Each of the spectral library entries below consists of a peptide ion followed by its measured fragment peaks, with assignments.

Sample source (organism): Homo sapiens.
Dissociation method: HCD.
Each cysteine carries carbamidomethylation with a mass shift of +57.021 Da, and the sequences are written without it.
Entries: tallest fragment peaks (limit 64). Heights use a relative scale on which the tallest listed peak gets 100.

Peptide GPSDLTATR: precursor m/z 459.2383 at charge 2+
110.42 (1)
115.09 (2)
127.08 (2)
127.09 (61) = a2
129.05 (1)
138.62 (1)
149.04 (14)
155.08 (30) = b2
157.10 (3) = internal-PS-CO
158.09 (2) = y1-NH3
173.06 (2)
173.09 (3) = internal-TA
175.12 (21) = y1
182.39 (2)
185.09 (4) = internal-PS
197.09 (5)
209.01 (2)
218.01 (2)
221.09 (13)
222.09 (2)
224.10 (3) = b3-H2O
225.04 (12)
239.10 (9)
242.11 (13) = b3
259.14 (9) = y2-NH3
270.14 (3)
276.17 (5) = y2
281.05 (4)
282.11 (4) = internal-PSD-H2O
295.10 (4)
298.14 (15)
299.06 (11)
300.12 (11) = internal-PSD
330.18 (4) = y3-NH3
339.13 (10) = b4-H2O
344.61 (2)
347.21 (27) = y3
353.18 (2)
355.27 (2)
357.14 (11) = b4
374.91 (5)
404.16 (2)
404.22 (3)
424.22 (2)
425.21 (2)
430.24 (8) = y4-H2O
438.23 (2)
448.25 (100) = y4
463.23 (2)
543.33 (5) = y5-H2O
561.34 (70) = y5
599.82 (2)
676.37 (37) = y6
745.38 (10) = y7-H2O
763.40 (74) = y7
Certainty: 0.99

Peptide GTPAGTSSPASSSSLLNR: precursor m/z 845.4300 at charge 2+
140.77 (1)
144.19 (1)
175.12 (1) = y1
238.12 (1) = b3-H2O
289.16 (2) = y2
294.95 (6)
327.17 (9) = b4
384.19 (2) = b5
402.25 (2) = y3
403.87 (3)
467.22 (4) = b6-H2O
485.24 (3) = b6
554.26 (7) = b7-H2O
572.83 (3)
603.29 (2)
641.29 (11) = b8-H2O
659.30 (6) = b8
706.29 (3)
748.38 (2)
757.38 (10) = y16-H2O²⁺
766.39 (100) = y16²⁺
827.41 (7)
836.42 (27) = precursor-H2O²⁺
836.57 (2)
863.45 (3) = y8
1031.55 (28) = y10
1118.60 (13) = y11
1205.60 (12) = y12
1270.62 (2)
1306.68 (3) = y13
1363.70 (6) = y14
1364.69 (7)
1434.73 (3) = y15
Certainty: 0.90

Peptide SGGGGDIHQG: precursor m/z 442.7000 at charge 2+
110.07 (24) = imm. H
115.05 (26) = internal-GG
117.07 (53) = a2
127.05 (12) = b2-H2O
145.06 (97) = b2
145.07 (4)
157.06 (11)
172.07 (10) = internal-GGG
184.07 (11) = b3-H2O
186.09 (16) = y2-H2O
187.07 (6) = y2-NH3
187.15 (4)
202.08 (25) = b3
204.10 (19) = y2
214.08 (5)
239.10 (28)
251.15 (23) = internal-IH
266.13 (27) = internal-HQ
287.10 (12) = internal-GGGD
298.12 (4) = b5-H2O
299.06 (5)
306.12 (9)
313.65 (4) = y6²⁺
324.13 (4) = y3-NH3
341.16 (86) = y3
341.20 (4)
348.17 (5)
353.17 (4)
370.67 (12) = y8²⁺
379.21 (11) = internal-IHQ
388.92 (4)
390.18 (5) = y9-H2O²⁺
395.21 (5)
399.18 (4) = y9²⁺
413.15 (4) = b6-H2O
423.20 (9) = internal-GDIH
423.87 (4)
424.89 (100)
424.94 (7)
431.15 (5) = b6
432.88 (14)
433.69 (4) = precursor-H2O²⁺
437.22 (11) = y4-NH3
452.23 (5)
453.98 (4)
454.24 (48) = y4
460.91 (14)
480.22 (17)
509.25 (15)
537.24 (35)
551.26 (13) = y5-H2O
554.27 (4)
566.27 (4)
569.28 (19)
594.26 (6)
608.28 (11) = y6-H2O
609.27 (5) = y6-NH3
626.29 (43) = y6
665.30 (30) = y7-H2O
683.31 (48) = y7
722.33 (13) = y8-H2O
723.31 (13) = y8-NH3
740.33 (83) = y8
797.35 (37) = y9
Certainty: 0.90

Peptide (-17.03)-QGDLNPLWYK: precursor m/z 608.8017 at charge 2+
117.54 (1)
120.08 (2)
129.10 (4) = y1-H2O
130.09 (2) = y1-NH3
136.08 (3) = imm. Y
147.11 (9) = y1
149.04 (1)
159.09 (7) = imm. W
165.60 (1)
167.05 (3)
169.06 (2) = b2
171.55 (1)
183.11 (3)
183.15 (3) = internal-PL-CO
201.12 (4) = internal-DL-CO
211.14 (8) = internal-PL
221.08 (3)
222.08 (3)
225.04 (18)
228.13 (7) = internal-LN
228.18 (1)
229.12 (4) = internal-DL
239.08 (2)
239.09 (25)
240.09 (9)
284.01 (2)
284.09 (9) = b3
291.93 (2)
295.10 (3)
296.10 (3)
299.06 (5)
308.98 (2)
310.17 (23) = y2
313.02 (2)
313.11 (2)
325.19 (3) = internal-LNP
351.16 (4)
353.11 (7)
369.17 (26) = a4
397.17 (9) = b4
397.22 (11) = internal-PLW
418.01 (2)
455.96 (3)
464.96 (28)
466.19 (7)
468.72 (2)
481.36 (3)
496.26 (24) = y3
504.10 (3)
511.21 (18) = b5
560.29 (8) = internal-PLWY
706.39 (100) = y5
747.66 (2)
797.48 (2)
803.41 (3) = y6-NH3
812.38 (3)
820.43 (16) = y6
831.39 (4)
874.04 (2)
1052.25 (3)
Certainty: 0.99

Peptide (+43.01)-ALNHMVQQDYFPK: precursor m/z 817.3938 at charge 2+
120.08 (17) = imm. F
129.10 (14) = y1-H2O
130.09 (5) = y1-NH3
136.08 (16) = imm. Y
147.11 (12) = y1
175.12 (6)
226.15 (15) = y2-H2O
228.13 (10) = b2
244.17 (100) = y2
252.11 (3) = internal-NH
283.14 (3)
391.23 (18) = y3
408.24 (3)
436.23 (6)
451.24 (9) = a4
462.21 (5) = b4-NH3
479.24 (21) = b4
554.30 (16) = y4
565.26 (3)
567.27 (6)
593.25 (3) = b5-NH3
610.27 (14) = b5
646.81 (16) = y10²⁺
666.34 (8)
669.32 (6) = y5
672.36 (3)
686.81 (6) = b11-H2O²⁺
695.32 (3) = y11-NH3²⁺
703.83 (11) = y11²⁺
704.32 (9)
709.35 (17) = b6
760.36 (6) = y12²⁺
787.38 (3)
788.37 (5)
795.89 (36)
808.40 (6) = precursor-H2O²⁺
808.88 (16) = precursor-NH3²⁺
837.41 (11) = b7
853.36 (3)
925.44 (12) = y7
927.45 (8)
965.46 (3) = b8
991.43 (8)
1024.51 (25) = y8
1037.48 (11)
1049.44 (7)
1063.46 (8) = b9-NH3
1077.03 (6)
1080.49 (22) = b9
1155.55 (26) = y9
1172.56 (3)
1200.55 (9)
1215.58 (3)
1218.66 (4)
1219.67 (5)
1226.53 (7) = b10-NH3
1243.55 (14) = b10
1292.60 (12) = y10
1293.62 (7)
1343.71 (5)
1347.61 (10)
1373.59 (6) = b11-NH3
1390.61 (14) = b11
1406.66 (3) = y11
Certainty: 0.99